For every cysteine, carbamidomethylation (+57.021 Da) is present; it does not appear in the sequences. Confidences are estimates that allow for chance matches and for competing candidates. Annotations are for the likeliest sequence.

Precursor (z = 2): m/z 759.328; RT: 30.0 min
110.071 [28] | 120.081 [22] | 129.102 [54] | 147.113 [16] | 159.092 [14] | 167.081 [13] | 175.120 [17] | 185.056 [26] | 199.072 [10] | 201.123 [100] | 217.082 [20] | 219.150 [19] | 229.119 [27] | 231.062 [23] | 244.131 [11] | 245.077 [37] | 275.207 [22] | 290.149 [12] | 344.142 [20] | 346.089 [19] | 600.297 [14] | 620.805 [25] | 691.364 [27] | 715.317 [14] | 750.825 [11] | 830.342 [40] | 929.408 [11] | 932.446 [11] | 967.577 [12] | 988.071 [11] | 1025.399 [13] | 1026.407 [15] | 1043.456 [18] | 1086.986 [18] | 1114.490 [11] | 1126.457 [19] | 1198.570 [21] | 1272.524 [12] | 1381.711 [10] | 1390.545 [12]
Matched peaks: {"175.120": "y1", "600.297": "y4", "715.317": "y5", "830.342": "y6", "929.408": "y7", "1043.456": "y8", "1114.490": "y9", "244.131": "b2", "750.825": "prec-NH3++", "120.081": "immonium F"}
Top candidate: KDCANVN(deam)DFFMR 0.99
Explained intensity: 20% | Bonds covered: 8 of 11 | Protein: Serine/threonine-protein kinase RIO1 (RIOK1, Q9BRS2) | Position in protein: 359-370

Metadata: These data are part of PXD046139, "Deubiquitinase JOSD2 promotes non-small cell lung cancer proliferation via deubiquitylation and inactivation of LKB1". Sample source (organism): Homo sapiens. The sample: material: cell lysate affinity pull-down. The proteins had been digested by trypsin. Measured on Q Exactive Plus (HCD).